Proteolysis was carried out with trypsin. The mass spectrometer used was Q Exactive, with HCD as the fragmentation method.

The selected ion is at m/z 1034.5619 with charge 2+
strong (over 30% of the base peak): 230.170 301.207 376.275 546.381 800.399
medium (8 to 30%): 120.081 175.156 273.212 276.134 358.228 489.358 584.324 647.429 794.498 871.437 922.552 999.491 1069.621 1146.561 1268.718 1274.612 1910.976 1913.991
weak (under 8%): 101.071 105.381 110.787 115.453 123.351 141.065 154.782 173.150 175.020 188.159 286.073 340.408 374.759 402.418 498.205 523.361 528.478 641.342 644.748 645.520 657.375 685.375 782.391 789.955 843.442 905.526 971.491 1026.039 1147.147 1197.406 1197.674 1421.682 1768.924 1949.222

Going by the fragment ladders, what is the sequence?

The precursor at m/z 1034.5619 with charge 2+ has a neutral mass of 2067.109 Da.

y series, C-terminal end first, starting from the mass of water plus a proton (19.018):
y1 376.275: +357.257 = K(+229.16)
y2 489.358: +113.083 = L/I
y3 546.381: +57.023 = G
y4 647.429: +101.048 = T
y5 794.498: +147.069 = F
y6 922.552: +128.054 = Q
y7 1069.621: +147.069 = F
y8 1197.674: +128.053 = Q
y9 1268.718: +71.044 = A
Whole peptide (MH+) minus the last y ion: 799.40 = unidentified residues

In the b series, reading runs from the N-terminus and begins at a proton (1.007):
b1 301.207: +300.200 = A with the terminal +229.16
b2 358.228: +57.021 = G
b4 584.324: +226.096 = perhaps E + P (order unknown)
b5 685.375: +101.051 = T
b6 800.399: +115.024 = D
b7 871.437: +71.038 = A
b8 999.491: +128.054 = Q
b9 1146.561: +147.070 = F
b10 1274.612: +128.051 = Q
b11 1421.682: +147.070 = F

From these steps alone: [+229.1629]-AG<gap 226.096>TDAQFQFTGLK[+229.1629]. Any L could be I.

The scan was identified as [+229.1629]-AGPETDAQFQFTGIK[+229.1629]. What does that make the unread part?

The gap of 226.096 is PE, calculated 226.095.
Peptide mass: 2067.104 Da (calculated).

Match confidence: firm
Peak identities: Imm-Q (101.07); Imm-F (120.08); tag ion (230.17); a1 (273.21); internal-QF (276.13); b1 (301.21); b2 (358.23); y1 (376.28); y2 (489.36); y3 (546.38); b4 (584.32); y4 (647.43); a5 (657.38); b5 (685.38); b6-H2O (782.39); y5 (794.50); b6 (800.40); a7 (843.44); b7 (871.44); y6-NH3 (905.53); y6 (922.55); b8 (999.49); parent-NH3++ (1026.04); y7 (1069.62); b9 (1146.56); y8 (1197.67); y9 (1268.72); b10 (1274.61); b11 (1421.68)